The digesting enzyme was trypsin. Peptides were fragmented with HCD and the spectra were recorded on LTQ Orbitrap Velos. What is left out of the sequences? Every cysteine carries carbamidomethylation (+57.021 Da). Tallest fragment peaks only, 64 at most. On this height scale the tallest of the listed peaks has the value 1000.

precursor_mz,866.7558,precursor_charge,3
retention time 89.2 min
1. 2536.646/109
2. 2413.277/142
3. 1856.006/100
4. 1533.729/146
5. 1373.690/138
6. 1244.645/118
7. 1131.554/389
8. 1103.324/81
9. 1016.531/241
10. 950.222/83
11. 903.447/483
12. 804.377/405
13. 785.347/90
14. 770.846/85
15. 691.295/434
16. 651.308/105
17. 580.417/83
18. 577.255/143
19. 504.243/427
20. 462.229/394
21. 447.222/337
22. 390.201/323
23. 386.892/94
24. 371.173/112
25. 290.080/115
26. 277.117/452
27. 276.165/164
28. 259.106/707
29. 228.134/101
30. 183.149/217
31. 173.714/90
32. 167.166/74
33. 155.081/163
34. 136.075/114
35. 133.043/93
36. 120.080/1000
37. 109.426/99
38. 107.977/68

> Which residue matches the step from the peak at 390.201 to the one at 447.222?
The separation is 57.021, consistent with glycine (G) at residue mass 57.021.

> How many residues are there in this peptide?
23 residues long.

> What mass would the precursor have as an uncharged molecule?
Neutral mass: 2597.246 Da; formula: (m/z − 1.00728) × 3.

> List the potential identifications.
#1 (+42.01)-SFLGGFFGPICEIDIVLNDGETR | 99%

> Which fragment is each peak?
y2 = 276.17 | y4 = 462.23 | y5 = 577.26 | y6 = 691.30 | y7 = 804.38 | y8 = 903.45 | y9 = 1016.53 | y10 = 1131.55 | y11 = 1244.65 | y12 = 1373.69 | b2 = 277.12 | b3 = 390.20 | b4 = 447.22 | b5 = 504.24 | b6 = 651.31 | b2-H2O = 259.11 | internal-GP = 155.08 | internal-LN = 228.13 | internal-CE = 290.08 | internal-PIC = 371.17 | immonium F = 120.08 | immonium C(cam) = 133.04

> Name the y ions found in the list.
y2, y4, y5, y6, y7, y8, y9, y10, y11 and y12.

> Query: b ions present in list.
b2, b3, b4, b5 and b6.

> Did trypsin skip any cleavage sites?
No site was missed.